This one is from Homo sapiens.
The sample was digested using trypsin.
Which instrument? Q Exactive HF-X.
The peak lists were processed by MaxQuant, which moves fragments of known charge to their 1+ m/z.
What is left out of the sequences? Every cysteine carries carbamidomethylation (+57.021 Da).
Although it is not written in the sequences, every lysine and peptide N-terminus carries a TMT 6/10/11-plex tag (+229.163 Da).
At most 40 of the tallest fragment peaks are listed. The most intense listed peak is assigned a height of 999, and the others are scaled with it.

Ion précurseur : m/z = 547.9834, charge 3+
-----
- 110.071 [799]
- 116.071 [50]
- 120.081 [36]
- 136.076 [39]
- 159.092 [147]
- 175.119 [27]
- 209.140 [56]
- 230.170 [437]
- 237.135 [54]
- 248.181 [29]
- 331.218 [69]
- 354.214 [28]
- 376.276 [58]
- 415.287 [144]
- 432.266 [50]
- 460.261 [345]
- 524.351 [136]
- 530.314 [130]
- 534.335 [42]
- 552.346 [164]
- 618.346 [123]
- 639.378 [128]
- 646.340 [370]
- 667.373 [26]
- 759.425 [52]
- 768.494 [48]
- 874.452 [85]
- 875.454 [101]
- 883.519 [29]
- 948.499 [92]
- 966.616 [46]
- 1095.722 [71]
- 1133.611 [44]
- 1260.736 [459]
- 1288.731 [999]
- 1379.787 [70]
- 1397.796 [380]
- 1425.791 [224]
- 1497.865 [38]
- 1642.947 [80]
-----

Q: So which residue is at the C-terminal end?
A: V (valine).

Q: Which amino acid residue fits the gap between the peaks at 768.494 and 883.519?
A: Subtraction gives 115.025, which matches the residue mass of aspartate (D) (115.027).

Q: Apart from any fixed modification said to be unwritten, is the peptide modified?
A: None to report.

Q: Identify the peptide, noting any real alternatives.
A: TEWLDGKHVV (very strong, 99%)

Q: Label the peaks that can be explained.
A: y3 (354.21), y5 (768.49), y6 (883.52), b1 (331.22), b2 (460.26), b3 (646.34), b4 (759.43), b5 (874.45), b7 (1288.73), b8 (1425.79), a2 (432.27), a3 (618.35), a7 (1260.74), a8 (1397.80), internal-HV-CO (209.14), internal-HV (237.14), internal-GK (415.29), internal-DGK (530.31), internal-GKH (552.35), internal-DGKH (667.37), imm H (110.07), imm W (159.09), intact tag (230.17)

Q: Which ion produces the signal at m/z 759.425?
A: The m/z 759.425 peak is b4, meaning the first 4 residues (TEWL), charge 1+.

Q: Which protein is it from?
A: Peptidyl-prolyl cis-trans isomerase A (PPIA, P62937), residues 119 to 128.

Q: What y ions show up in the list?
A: y3, y5 and y6.